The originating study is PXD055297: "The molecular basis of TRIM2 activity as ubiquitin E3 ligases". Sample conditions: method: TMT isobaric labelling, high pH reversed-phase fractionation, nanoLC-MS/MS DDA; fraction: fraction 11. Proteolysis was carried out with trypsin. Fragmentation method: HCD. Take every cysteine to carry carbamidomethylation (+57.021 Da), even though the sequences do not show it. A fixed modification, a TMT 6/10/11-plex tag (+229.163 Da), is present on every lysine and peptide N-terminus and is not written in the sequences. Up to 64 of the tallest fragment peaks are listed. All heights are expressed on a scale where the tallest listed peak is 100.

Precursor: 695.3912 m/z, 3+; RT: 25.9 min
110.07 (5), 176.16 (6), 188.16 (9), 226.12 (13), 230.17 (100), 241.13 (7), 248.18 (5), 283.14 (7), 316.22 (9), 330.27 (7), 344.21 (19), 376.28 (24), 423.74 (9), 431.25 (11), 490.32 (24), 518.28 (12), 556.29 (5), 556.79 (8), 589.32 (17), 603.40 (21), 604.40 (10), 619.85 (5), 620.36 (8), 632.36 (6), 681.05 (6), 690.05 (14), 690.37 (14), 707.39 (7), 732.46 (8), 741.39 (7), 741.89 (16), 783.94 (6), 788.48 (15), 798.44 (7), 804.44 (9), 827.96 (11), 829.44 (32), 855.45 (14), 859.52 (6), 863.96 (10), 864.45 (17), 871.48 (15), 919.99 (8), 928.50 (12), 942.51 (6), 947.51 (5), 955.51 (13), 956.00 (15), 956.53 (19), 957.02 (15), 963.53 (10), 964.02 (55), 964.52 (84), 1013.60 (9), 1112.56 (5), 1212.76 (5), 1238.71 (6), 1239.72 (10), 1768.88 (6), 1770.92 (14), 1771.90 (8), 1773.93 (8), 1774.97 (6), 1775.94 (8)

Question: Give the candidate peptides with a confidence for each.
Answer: NSSATRPQGPAGQLNK - almost certain, 99%

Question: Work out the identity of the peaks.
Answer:
  376.28 y1
  490.32 y2
  603.40 y3
  788.48 y5
  859.52 y6
  1013.60 y8
  1238.71 y10
  619.85 y10(2+)
  783.94 y13(2+)
  344.21 b1
  431.25 b2
  518.28 b3
  589.32 b4
  690.37 b5
  423.74 b6(2+)
  741.39 b13(2+)
  829.44 b6-17
  556.29 b9-17(2+)
  316.22 a1
  226.12 internal-GPA
  283.14 internal-PQG
  230.17 cleaved tag
  620.36 y10(2+)+i